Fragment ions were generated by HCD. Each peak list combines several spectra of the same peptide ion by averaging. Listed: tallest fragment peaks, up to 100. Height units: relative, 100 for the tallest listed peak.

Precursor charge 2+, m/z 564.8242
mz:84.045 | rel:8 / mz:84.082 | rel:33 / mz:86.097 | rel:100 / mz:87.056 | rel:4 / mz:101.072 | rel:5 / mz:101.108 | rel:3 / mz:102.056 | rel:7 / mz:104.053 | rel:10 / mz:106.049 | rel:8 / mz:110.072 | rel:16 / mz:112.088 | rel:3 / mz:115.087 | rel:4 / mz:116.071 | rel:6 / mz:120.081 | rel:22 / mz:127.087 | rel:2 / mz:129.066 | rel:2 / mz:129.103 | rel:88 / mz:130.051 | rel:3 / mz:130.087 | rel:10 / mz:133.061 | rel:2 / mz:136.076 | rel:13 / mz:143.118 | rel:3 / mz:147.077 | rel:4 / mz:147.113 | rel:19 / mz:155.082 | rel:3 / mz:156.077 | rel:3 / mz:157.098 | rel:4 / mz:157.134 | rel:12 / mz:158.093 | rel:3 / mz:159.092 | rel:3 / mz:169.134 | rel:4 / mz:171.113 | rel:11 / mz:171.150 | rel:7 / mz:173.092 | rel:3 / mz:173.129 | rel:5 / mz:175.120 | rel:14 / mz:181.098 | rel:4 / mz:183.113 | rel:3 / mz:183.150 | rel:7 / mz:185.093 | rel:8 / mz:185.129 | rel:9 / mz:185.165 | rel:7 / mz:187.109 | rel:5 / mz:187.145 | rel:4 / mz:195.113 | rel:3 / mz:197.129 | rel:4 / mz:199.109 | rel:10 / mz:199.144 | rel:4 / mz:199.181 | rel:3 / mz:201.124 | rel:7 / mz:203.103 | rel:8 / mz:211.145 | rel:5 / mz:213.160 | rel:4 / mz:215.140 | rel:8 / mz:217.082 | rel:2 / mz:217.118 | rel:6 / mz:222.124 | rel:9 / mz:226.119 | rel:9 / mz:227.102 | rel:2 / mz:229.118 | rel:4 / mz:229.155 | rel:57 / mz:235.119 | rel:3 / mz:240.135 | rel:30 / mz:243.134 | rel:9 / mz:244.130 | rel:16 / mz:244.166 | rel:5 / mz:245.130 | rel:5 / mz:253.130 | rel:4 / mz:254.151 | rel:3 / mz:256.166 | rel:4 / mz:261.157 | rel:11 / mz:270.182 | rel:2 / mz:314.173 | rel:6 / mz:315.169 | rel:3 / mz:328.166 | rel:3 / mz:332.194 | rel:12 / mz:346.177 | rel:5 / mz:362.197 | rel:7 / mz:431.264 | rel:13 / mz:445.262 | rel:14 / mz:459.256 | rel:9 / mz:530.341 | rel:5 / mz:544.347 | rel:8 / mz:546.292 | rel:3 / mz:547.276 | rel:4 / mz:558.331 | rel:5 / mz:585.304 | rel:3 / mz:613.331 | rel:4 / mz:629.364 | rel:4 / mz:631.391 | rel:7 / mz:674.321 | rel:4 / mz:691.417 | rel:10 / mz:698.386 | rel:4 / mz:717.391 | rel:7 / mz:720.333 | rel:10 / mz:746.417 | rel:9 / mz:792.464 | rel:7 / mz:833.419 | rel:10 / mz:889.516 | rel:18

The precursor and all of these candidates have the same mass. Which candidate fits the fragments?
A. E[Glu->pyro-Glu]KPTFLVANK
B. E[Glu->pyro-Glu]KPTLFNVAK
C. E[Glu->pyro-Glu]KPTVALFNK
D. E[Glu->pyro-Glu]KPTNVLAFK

A, i.e. E[Glu->pyro-Glu]KPTFLVANK. Count the b and y ions that match: 12 for A, 8 for B, 7 for C and 6 for D.

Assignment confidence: almost certain, 99%
Identified fragments: 147.113 -> y1, 261.157 -> y2, 332.194 -> y3, 431.264 -> y4, 544.347 -> y5, 691.417 -> y6, 792.464 -> y7, 889.516 -> y8, 445.262 -> y8++, 240.135 -> b2, 585.304 -> b5, 698.386 -> b6, 129.103 -> y1-H2O, 130.087 -> y1-NH3, 244.130 -> y2-NH3, 315.169 -> y3-NH3, 222.124 -> b2-H2O, 84.045 -> a1, 328.166 -> int(PTF-H2O), 346.177 -> int(PTF), 459.256 -> int(PTFL), 558.331 -> int(PTFLV), 629.364 -> int(PTFLVA), 84.082 -> imm K-NH3, 86.097 -> imm L/I, 87.056 -> imm N, 101.108 -> imm K, 120.081 -> imm F, 245.130 -> y2-NH3 isotope